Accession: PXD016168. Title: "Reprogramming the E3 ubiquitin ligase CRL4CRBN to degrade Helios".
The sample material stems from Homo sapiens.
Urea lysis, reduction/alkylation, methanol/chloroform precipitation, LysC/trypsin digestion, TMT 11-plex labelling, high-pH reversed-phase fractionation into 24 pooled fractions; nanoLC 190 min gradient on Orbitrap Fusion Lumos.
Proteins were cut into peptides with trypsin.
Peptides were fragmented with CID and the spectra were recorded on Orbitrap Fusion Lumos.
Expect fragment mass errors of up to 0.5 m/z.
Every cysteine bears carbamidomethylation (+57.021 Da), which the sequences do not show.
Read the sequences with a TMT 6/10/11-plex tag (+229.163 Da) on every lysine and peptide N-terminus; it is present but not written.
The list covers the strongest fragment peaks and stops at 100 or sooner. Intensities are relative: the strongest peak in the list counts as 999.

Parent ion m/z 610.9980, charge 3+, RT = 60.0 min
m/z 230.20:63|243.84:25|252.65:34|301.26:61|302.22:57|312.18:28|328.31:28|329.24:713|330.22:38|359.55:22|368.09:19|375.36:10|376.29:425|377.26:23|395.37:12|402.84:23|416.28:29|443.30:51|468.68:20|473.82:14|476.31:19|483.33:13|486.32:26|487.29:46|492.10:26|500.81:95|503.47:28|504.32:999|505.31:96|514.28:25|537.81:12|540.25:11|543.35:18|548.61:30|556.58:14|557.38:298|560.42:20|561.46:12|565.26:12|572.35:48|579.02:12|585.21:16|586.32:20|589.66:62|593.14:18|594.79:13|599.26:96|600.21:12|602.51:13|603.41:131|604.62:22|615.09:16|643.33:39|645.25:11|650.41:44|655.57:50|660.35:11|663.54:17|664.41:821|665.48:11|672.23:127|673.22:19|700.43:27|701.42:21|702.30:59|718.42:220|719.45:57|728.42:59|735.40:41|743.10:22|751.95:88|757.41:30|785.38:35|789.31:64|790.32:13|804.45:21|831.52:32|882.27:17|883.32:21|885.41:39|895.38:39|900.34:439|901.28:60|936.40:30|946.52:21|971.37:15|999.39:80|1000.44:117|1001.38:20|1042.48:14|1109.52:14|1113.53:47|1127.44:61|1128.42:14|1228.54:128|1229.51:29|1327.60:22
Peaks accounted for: 376.29 (y1 +K), 504.32 (y2 +Q), 252.65 (y2^2), 603.41 (y3 +V), 718.42 (y4 +D), 831.52 (y5 +L), 416.28 (y5^2), 946.52 (y6 +D), 751.95 (y11^2), 329.24 (b1 +V), 643.33 (b4 +PGC), 757.41 (b5 +N), 885.41 (b6 +Q), 443.30 (b6^2), 1000.44 (b7 +D), 500.81 (b7^2), 1113.53 (b8 +L), 557.38 (b8^2), 1228.54 (b9 +D), 1327.60 (b10 +V), 664.41 (b10^2), 728.42 (b11^2 +Q), 486.32 (y2-H2O), 487.29 (y2-NH3), 700.43 (y4-H2O), 301.26 (a1), 377.26 (y1 M+1), 505.31 (y2 M+1), 1001.38 (b7 M+1), 1229.51 (b9 M+1)
Proposed peptides:
#1 VPGCNQDLDVQK: confident, 99%
Formula: C72[13C]8H133N19[15N]2O25S; Mass error: +0.6 ppm; Intensity explained: 67%; From protein: Adrenocortical dysplasia protein homolog (ACD, Q96AP0); Position in protein: 135-146; Precursor neutral mass: 1829.972 Da; Order not fixed by the main ion series: P2-C4